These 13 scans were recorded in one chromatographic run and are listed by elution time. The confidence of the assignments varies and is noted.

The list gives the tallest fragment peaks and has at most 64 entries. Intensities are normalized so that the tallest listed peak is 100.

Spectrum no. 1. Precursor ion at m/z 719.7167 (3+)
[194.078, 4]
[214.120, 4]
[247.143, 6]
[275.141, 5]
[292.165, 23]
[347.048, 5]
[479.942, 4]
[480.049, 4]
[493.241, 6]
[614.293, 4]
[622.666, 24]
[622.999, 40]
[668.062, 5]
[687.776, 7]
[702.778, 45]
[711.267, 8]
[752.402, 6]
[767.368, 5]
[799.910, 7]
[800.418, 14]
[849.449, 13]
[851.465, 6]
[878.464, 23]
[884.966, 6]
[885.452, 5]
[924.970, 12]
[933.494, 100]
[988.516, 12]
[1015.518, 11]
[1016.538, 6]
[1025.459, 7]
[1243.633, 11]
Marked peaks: 878.464 [y7], 1015.518 [y8], 1243.633 [y10], 799.910 [y13(2+)], 849.449 [y14(2+)], 884.966 [y15(2+)], 933.494 [y16(2+)], 622.666 [y16(3+)], 292.165 [b2], 924.970 [y16-NH3(2+)], 275.141 [b2-NH3], 214.120 [internal-VN], 622.999 [y16(3+) M+1]
Call: YKPAVNQIEVHPYLTQEK (0.90)

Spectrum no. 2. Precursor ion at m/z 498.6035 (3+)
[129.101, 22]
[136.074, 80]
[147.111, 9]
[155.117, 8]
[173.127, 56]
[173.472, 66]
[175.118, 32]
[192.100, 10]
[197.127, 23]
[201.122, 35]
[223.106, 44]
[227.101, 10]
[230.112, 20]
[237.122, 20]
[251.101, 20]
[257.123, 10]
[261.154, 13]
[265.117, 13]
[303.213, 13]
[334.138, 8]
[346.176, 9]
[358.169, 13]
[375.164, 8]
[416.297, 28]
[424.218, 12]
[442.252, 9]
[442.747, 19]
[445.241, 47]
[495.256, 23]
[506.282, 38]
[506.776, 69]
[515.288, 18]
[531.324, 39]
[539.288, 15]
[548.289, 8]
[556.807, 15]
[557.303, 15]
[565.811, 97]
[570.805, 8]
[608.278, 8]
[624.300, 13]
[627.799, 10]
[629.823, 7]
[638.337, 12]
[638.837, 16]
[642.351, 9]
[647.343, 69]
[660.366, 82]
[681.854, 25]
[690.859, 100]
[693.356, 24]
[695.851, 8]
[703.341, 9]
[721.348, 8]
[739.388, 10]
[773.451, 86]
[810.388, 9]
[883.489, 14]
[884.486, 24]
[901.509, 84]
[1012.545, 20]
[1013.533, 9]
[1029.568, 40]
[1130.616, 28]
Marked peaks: 175.118 [y1], 303.213 [y2], 416.297 [y3], 531.324 [y4], 660.366 [y5], 773.451 [y6], 901.509 [y7], 1029.568 [y8], 515.288 [y8(2+)], 1130.616 [y9], 565.811 [y9(2+)], 647.343 [y10(2+)], 690.859 [y11(2+)], 201.122 [b2], 721.348 [b6], 642.351 [y5-H2O], 884.486 [y7-NH3], 442.252 [y7-H2O(2+)], 442.747 [y7-NH3(2+)], 1012.545 [y8-NH3], 506.282 [y8-H2O(2+)], 506.776 [y8-NH3(2+)], 556.807 [y9-H2O(2+)], 557.303 [y9-NH3(2+)], 638.337 [y10-H2O(2+)], 681.854 [y11-H2O(2+)], 346.176 [b3-H2O], 703.341 [b6-H2O], 173.127 [a2], 693.356 [a6], 223.106 [internal-SY-CO], 230.112 [internal-TQ], 237.122 [internal-YT-CO], 251.101 [internal-SY], 257.123 [internal-QQ], 265.117 [internal-YT], 358.169 [internal-TQQ], 136.074 [immonium Y], 638.837 [y10-H2O(2+) M+1]
Call: LSYTQQLEDLKR (0.99)

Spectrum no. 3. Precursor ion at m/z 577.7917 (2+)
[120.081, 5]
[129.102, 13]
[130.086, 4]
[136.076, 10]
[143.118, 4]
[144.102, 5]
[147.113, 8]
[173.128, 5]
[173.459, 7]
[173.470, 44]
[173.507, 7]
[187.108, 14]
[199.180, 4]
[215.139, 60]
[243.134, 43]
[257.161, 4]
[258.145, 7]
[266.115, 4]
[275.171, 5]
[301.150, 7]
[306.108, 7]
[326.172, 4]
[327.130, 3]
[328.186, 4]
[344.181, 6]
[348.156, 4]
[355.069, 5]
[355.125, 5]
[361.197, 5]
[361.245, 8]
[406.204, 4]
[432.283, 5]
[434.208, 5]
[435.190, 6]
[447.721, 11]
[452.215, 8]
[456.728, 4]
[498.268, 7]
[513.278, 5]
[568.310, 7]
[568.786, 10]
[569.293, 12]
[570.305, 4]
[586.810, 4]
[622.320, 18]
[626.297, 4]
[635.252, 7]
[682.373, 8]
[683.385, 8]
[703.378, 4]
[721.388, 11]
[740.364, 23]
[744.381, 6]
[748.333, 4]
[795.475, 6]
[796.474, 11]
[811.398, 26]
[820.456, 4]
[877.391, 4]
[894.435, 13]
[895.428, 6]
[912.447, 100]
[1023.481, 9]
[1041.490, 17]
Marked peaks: 147.113 [y1], 361.245 [y3], 432.283 [y4], 740.364 [y6], 811.398 [y7], 406.204 [y7(2+)], 912.447 [y8], 456.728 [y8(2+)], 1041.490 [y9], 243.134 [b2], 344.181 [b3], 129.102 [y1-H2O], 130.086 [y1-NH3], 894.435 [y8-H2O], 895.428 [y8-NH3], 447.721 [y8-H2O(2+)], 1023.481 [y9-H2O], 326.172 [b3-H2O], 215.139 [a2], 568.786 [precursor-H2O(2+)], 120.081 [immonium F], 569.293 [precursor-H2O(2+) M+1]
Call: IETAC(cm)FATIK (0.99)

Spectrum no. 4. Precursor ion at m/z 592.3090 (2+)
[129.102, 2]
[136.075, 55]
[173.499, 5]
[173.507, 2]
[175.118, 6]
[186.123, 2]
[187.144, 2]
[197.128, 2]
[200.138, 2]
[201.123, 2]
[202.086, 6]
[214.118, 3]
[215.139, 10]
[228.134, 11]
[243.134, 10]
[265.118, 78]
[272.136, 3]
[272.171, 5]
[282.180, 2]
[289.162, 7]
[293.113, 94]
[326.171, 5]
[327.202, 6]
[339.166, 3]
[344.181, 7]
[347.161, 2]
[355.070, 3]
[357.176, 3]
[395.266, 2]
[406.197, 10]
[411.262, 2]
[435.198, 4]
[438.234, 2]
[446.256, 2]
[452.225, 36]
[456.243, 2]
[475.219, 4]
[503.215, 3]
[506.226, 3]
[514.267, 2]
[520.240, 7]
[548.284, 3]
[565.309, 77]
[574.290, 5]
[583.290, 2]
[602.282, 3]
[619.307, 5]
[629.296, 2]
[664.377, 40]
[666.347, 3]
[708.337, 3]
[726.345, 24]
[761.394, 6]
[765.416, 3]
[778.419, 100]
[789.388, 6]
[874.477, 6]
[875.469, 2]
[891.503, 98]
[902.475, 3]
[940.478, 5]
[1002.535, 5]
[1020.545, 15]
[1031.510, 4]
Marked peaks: 175.118 [y1], 289.162 [y2], 452.225 [y3], 565.309 [y4], 664.377 [y5], 778.419 [y6], 891.503 [y7], 446.256 [y7(2+)], 1020.545 [y8], 293.113 [b2], 406.197 [b3], 520.240 [b4], 619.307 [b5], 272.136 [y2-NH3], 435.198 [y3-NH3], 548.284 [y4-NH3], 761.394 [y6-NH3], 874.477 [y7-NH3], 1002.535 [y8-H2O], 503.215 [b4-NH3], 602.282 [b5-NH3], 265.118 [a2], 186.123 [internal-NV-CO], 200.138 [internal-IN-CO], 214.118 [internal-NV], 215.139 [internal-EI-CO], 228.134 [internal-IN], 243.134 [internal-EI], 327.202 [internal-INV], 339.166 [internal-EIN-H2O], 357.176 [internal-EIN], 456.243 [internal-EINV], 136.075 [immonium Y]
Call: YEINVLYNR (0.99)

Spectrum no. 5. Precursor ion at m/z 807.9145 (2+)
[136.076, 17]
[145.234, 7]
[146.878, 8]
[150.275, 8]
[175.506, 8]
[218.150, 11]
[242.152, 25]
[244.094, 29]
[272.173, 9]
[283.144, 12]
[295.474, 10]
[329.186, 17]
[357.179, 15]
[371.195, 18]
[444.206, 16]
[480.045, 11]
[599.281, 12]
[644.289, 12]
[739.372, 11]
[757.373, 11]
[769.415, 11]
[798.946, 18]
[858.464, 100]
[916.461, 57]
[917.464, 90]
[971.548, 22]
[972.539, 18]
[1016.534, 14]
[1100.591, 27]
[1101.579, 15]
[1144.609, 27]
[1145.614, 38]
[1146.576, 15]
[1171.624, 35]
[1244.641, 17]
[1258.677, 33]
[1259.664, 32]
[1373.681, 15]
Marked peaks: 858.464 [y8], 971.548 [y9], 1100.591 [y10], 1171.624 [y11], 1258.677 [y12], 244.094 [b3], 357.179 [b4], 444.206 [b5], 644.289 [b7], 757.373 [b8], 739.372 [b8-H2O], 329.186 [a4]
Call: AGDLSAELPSAELDVK (0.90)

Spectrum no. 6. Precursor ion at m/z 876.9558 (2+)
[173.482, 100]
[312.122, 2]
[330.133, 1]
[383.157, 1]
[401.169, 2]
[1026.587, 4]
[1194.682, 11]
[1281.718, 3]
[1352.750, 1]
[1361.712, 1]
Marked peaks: 1026.587 [y10], 1194.682 [y12], 1281.718 [y13], 1352.750 [y14], 330.133 [b3], 401.169 [b4], 312.122 [b3-H2O], 383.157 [b4-H2O]
Call: EEAAASPAPAADDLALLK (0.90)

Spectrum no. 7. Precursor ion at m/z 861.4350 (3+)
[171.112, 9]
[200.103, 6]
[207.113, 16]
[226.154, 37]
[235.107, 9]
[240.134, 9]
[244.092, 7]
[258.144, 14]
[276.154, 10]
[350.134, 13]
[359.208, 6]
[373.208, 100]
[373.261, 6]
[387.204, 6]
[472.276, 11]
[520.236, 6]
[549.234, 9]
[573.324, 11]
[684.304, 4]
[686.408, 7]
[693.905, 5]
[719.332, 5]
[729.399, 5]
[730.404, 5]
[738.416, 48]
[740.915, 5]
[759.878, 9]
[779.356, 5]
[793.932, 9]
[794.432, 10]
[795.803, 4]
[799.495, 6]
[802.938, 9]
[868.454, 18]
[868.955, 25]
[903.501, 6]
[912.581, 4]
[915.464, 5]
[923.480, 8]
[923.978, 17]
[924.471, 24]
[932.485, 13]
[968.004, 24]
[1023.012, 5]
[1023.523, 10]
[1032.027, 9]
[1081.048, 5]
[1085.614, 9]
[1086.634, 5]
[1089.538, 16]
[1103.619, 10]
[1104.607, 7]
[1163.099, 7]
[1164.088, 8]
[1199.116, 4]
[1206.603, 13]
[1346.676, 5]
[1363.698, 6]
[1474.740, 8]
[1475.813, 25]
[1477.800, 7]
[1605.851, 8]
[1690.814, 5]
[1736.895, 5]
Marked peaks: 276.154 [y2], 373.208 [y3], 472.276 [y4], 573.324 [y5], 686.408 [y6], 799.495 [y7], 912.581 [y8], 1475.813 [y13], 738.416 [y13(2+)], 802.938 [y14(2+)], 868.454 [y15(2+)], 932.485 [y16(2+)], 968.004 [y17(2+)], 1032.027 [y18(2+)], 1089.538 [y19(2+)], 1163.099 [y20(2+)], 1206.603 [y21(2+)], 171.112 [b2], 258.144 [b3], 520.236 [b5], 719.332 [b7], 729.399 [y13-H2O(2+)], 793.932 [y14-H2O(2+)], 794.432 [y14-NH3(2+)], 923.480 [y16-H2O(2+)], 923.978 [y16-NH3(2+)], 1023.012 [y18-H2O(2+)], 1023.523 [y18-NH3(2+)], 1081.048 [y19-NH3(2+)], 240.134 [b3-H2O], 387.204 [b4-H2O], 200.103 [internal-QA], 207.113 [internal-SF-CO], 226.154 [internal-PK], 235.107 [internal-SF], 244.092 [internal-DQ], 350.134 [internal-SFD], 868.955 [y15(2+) M+1]
Call: GISFDQAQMEPSQNHLLLTVPKE (0.99)

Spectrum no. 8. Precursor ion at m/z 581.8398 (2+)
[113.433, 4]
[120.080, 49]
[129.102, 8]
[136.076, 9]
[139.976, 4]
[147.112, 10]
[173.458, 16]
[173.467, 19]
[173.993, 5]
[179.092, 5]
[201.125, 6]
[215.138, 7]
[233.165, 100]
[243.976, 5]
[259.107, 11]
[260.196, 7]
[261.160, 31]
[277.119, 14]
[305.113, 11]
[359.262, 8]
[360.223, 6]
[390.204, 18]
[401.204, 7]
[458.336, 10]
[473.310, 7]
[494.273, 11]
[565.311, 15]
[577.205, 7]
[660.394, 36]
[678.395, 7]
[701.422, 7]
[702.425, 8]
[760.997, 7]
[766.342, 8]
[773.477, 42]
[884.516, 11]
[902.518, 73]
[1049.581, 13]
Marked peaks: 147.112 [y1], 260.196 [y2], 359.262 [y3], 458.336 [y4], 660.394 [y6], 773.477 [y7], 902.518 [y8], 1049.581 [y9], 261.160 [b2], 390.204 [b3], 129.102 [y1-H2O], 884.516 [y8-H2O], 233.165 [a2], 201.125 [internal-IS], 259.107 [internal-FE-H2O], 277.119 [internal-FE], 401.204 [internal-SDVV], 120.080 [immonium F]
Call: LFEISDVVIK (0.99)

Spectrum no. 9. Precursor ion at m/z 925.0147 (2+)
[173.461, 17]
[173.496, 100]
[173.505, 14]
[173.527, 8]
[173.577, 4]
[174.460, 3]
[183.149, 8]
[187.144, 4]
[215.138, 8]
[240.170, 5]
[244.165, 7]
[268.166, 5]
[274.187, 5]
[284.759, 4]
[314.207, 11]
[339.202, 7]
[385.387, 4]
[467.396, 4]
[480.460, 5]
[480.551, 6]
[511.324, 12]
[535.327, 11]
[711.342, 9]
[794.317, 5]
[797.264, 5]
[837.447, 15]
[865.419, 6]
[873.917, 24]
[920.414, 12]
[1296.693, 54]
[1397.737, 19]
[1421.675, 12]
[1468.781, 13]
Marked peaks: 244.165 [y2], 511.324 [y5], 1296.693 [y12], 1397.737 [y13], 1468.781 [y14], 268.166 [b3], 535.327 [b6-H2O], 240.170 [a3], 339.202 [internal-GPIA]
Call: IGPIATPDFIQNAPGLPK (0.90)

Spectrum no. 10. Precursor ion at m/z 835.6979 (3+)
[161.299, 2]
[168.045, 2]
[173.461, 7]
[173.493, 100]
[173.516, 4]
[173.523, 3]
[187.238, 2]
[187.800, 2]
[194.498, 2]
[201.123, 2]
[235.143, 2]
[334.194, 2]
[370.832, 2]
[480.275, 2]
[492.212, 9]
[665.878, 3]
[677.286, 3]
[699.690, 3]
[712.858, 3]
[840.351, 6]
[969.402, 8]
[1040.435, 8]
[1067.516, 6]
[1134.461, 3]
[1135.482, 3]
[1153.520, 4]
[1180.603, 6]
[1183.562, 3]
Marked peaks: 492.212 [y4], 677.286 [y6], 840.351 [y7], 969.402 [y8], 1040.435 [y9], 1153.520 [y10], 1134.461 [b9], 235.143 [a2]
Call: VYDYYETAEFAIAEYNAPC(cm)SK (0.90)

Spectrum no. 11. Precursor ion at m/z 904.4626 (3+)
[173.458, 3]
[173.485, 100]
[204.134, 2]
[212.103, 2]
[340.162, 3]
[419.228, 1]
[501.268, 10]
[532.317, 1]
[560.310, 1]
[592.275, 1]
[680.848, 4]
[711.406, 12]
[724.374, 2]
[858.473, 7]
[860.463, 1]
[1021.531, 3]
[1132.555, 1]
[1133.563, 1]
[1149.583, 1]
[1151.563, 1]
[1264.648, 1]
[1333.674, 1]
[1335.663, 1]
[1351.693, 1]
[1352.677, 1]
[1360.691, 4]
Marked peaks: 204.134 [y2], 501.268 [y5], 711.406 [y7], 858.473 [y8], 1021.531 [y9], 1149.583 [y10], 1360.691 [y12], 680.848 [y12(2+)], 724.374 [y13(2+)], 560.310 [b5], 1151.563 [b11], 1264.648 [b12], 1351.693 [b13], 1132.555 [y10-NH3], 1133.563 [b11-H2O], 1333.674 [b13-H2O], 532.317 [a5], 340.162 [internal-PNQ]
Call: LEGFLLGYGSNLSPNQYFPLPAEGK (0.90)

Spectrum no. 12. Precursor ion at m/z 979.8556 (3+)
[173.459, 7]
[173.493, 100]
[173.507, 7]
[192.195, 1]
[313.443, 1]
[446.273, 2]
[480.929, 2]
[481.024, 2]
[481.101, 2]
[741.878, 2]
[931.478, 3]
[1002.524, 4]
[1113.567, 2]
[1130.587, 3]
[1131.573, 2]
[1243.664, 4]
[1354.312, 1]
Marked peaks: 446.273 [y4], 931.478 [y8], 1002.524 [y9], 1130.587 [y10], 1243.664 [y11], 741.878 [b13(2+)], 1113.567 [y10-NH3]
Call: KLEEQLQGGQIEEVILQAENELSLAR (0.60) / none of these (0.40)

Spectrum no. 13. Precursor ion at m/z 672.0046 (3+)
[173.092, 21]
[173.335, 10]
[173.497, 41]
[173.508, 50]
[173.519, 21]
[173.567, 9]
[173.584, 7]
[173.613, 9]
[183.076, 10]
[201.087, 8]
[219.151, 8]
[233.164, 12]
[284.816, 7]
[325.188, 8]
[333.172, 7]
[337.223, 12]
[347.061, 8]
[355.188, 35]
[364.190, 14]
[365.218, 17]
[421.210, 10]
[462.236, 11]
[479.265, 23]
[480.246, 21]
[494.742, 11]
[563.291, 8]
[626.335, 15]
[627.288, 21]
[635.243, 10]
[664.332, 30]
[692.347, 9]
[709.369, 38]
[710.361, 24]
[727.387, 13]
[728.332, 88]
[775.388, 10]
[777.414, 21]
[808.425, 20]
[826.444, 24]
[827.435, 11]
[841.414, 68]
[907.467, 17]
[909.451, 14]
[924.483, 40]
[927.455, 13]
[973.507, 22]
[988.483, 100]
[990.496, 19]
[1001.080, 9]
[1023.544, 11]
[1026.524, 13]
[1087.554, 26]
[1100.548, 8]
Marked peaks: 333.172 [y3], 480.246 [y4], 627.288 [y5], 728.332 [y6], 841.414 [y7], 421.210 [y7(2+)], 988.483 [y8], 494.742 [y8(2+)], 1087.554 [y9], 907.467 [y16(2+)], 201.087 [b2], 927.455 [b9], 1026.524 [b10], 462.236 [y4-H2O], 664.332 [y6-CH4SO], 777.414 [y7-CH4SO], 924.483 [y8-CH4SO], 183.076 [b2-H2O], 909.451 [b9-H2O], 173.092 [a2], 325.188 [internal-PIN], 365.218 [internal-PGPI], 479.265 [internal-PGPIN]
Call: EAPGPINFTVFLTM(ox)FGEK (0.90)

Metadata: The biological material was derived from Sus scrofa. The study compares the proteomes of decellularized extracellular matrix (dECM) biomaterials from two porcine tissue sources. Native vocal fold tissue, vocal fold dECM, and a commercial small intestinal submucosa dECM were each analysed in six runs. Peptides were produced with trypsin as the protease. Mass spectrometer: Orbitrap Fusion.